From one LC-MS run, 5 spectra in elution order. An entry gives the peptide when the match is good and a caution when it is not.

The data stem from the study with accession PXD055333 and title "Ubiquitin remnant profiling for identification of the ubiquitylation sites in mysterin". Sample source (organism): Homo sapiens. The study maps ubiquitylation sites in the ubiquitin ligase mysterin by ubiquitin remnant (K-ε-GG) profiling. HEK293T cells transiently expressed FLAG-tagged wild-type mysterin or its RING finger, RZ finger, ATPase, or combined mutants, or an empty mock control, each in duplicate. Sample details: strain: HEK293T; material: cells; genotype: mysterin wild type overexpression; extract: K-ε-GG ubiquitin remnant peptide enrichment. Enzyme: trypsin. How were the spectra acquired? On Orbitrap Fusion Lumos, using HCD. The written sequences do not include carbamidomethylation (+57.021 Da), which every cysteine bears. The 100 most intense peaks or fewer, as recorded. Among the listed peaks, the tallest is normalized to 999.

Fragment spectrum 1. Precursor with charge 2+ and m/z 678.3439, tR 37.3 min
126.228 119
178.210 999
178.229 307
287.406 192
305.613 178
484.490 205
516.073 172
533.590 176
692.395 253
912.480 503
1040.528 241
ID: ESVQGYTTK[+114.0429]TK - likely or ESVQGYTTKTK[+114.0429] - long shot
The site of the modification is ambiguous.
Peaks accounted for for the first candidate: y5 = 692.395; y7 = 912.480; y8 = 1040.528

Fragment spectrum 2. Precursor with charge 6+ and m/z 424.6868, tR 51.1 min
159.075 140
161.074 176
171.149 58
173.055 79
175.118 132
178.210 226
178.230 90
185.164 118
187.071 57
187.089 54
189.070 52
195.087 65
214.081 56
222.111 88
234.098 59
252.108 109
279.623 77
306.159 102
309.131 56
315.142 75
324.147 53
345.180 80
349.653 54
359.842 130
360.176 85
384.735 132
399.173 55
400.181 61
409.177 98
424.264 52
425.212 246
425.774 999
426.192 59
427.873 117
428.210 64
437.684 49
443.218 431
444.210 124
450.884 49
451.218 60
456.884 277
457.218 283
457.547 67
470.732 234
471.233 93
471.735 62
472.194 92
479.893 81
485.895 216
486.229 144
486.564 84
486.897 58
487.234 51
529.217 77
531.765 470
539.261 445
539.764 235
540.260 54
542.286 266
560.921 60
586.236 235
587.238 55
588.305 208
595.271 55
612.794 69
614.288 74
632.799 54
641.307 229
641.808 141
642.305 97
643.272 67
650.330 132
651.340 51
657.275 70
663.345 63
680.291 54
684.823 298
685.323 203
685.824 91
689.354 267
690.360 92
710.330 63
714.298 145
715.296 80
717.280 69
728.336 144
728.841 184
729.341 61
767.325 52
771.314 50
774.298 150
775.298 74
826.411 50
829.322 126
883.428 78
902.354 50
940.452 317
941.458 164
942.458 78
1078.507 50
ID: GMGGHGYGGAGDASSGFHGGHFVHMR - near certain
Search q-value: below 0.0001
Peaks accounted for: y1 = 175.118; y2 = 306.159; y3 = 443.218; y3²⁺ = 222.111; y4 = 542.286; y5 = 689.354; y5²⁺ = 345.180; y6 = 826.411; y7 = 883.428; y8 = 940.452; y8²⁺ = 470.732; y9²⁺ = 539.261; y9³⁺ = 359.842; y10²⁺ = 612.794; y11²⁺ = 641.307; y11³⁺ = 427.873; y12²⁺ = 684.823; y12³⁺ = 456.884; y13²⁺ = 728.336; y13³⁺ = 485.895; b2 = 189.070; b8 = 717.280; b9 = 774.298; b11 = 902.354; y11-NH3²⁺ = 632.799; a2 = 161.074; int. AS = 159.075; int. GD = 173.055; int. DA = 187.071; int. GH = 195.087; int. GGH = 252.108; int. GGHG = 309.131; y9³⁺ iso1 = 360.176; y11³⁺ iso1 = 428.210; y12³⁺ iso1 = 457.218; y8²⁺ iso1 = 471.233; y8²⁺ iso2 = 471.735; y13³⁺ iso1 = 486.229; y13³⁺ iso2 = 486.564; y13³⁺ iso3 = 486.897; y9²⁺ iso1 = 539.764; y11²⁺ iso1 = 641.808; y11²⁺ iso2 = 642.305; y12²⁺ iso1 = 685.323; y12²⁺ iso2 = 685.824; y5 iso1 = 690.360; y13²⁺ iso1 = 728.841; y13²⁺ iso2 = 729.341; b9 iso1 = 775.298; y8 iso1 = 941.458; y8 iso2 = 942.458

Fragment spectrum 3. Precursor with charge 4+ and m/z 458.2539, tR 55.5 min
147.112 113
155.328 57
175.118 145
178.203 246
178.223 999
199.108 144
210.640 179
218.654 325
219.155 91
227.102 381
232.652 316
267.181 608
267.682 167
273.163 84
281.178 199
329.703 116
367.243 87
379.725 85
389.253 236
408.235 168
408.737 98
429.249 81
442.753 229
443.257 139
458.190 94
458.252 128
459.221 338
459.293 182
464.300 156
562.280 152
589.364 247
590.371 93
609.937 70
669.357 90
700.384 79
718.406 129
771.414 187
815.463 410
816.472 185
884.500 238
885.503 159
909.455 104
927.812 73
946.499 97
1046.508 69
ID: LPRPPPPEMPESLK[+114.0429]K - near certain
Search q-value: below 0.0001
Peaks accounted for: y1 = 147.112; y2 = 389.253; y4 = 589.364; y5 = 718.406; y6 = 815.463; y6²⁺ = 408.235; y7 = 946.499; b3 = 367.243; b4 = 464.300; b4²⁺ = 232.652; b5²⁺ = 281.178; b6²⁺ = 329.703; b8 = 884.500; b8²⁺ = 442.753; b3-H2O²⁺ = 175.118; precursor⁴⁺ = 458.252; int. PE-CO = 199.108; int. PE = 227.102; int. SLK[+114.0429] = 443.257; int. PESLK[+114.0429] = 669.357; y6²⁺ iso1 = 408.737; y4 iso1 = 590.371; y6 iso1 = 816.472; b8 iso1 = 885.503

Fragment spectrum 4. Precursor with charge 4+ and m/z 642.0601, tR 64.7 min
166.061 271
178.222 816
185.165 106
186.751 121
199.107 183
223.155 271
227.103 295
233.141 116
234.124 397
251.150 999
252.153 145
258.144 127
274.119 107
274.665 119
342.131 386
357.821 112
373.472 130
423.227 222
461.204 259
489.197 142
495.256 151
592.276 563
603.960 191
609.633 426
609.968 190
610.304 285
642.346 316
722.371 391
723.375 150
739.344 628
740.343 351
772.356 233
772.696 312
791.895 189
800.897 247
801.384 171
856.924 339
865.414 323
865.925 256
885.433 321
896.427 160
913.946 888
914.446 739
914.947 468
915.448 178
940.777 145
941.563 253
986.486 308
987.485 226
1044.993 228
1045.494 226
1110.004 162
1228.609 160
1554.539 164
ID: LHPEDFPEEDKK[+114.0429]TYGEIFEK - likely or LHPEDFPEEDK[+114.0429]KTYGEIFEK - long shot
The site of the modification is ambiguous.
Peaks accounted for for the first candidate: y3 = 423.227; y6 = 722.371; y7 = 885.433; y8 = 986.486; y9 = 1228.609; y12²⁺ = 800.897; y13²⁺ = 865.414; y14²⁺ = 913.946; y14³⁺ = 609.633; y16²⁺ = 1044.993; y18³⁺ = 772.356; b2 = 251.150; b5 = 592.276; b6 = 739.344; y2-H2O = 258.144; y12-H2O²⁺ = 791.895; b2-H2O = 233.141; a2 = 223.155; int. PE-CO = 199.107; int. PE = 227.103; int. PED = 342.131; int. PEDF = 489.197; b2 iso1 = 252.153; y14³⁺ iso1 = 609.968; y14³⁺ iso2 = 610.304; y6 iso1 = 723.375; b6 iso1 = 740.343; y18³⁺ iso1 = 772.696; y14²⁺ iso1 = 914.446; y14²⁺ iso2 = 914.947; y14²⁺ iso3 = 915.448; y8 iso1 = 987.485; y16²⁺ iso1 = 1045.494

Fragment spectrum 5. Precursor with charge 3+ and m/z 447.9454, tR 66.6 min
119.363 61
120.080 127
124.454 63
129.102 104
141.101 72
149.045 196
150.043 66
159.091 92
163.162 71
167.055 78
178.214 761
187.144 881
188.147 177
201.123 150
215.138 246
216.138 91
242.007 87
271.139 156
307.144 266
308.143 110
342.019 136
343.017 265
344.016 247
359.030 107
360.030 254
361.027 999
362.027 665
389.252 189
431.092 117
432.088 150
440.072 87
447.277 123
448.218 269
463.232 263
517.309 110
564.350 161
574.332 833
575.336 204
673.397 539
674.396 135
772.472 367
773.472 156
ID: TLLK[+114.0429]VVGQLTR - near certain
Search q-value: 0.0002
Peaks accounted for: y3 = 389.252; y4 = 517.309; y5 = 574.332; y6 = 673.397; y7 = 772.472; y9²⁺ = 564.350; b2 = 215.138; a2 = 187.144; a2 iso1 = 188.147; y5 iso1 = 575.336; y6 iso1 = 674.396; y7 iso1 = 773.472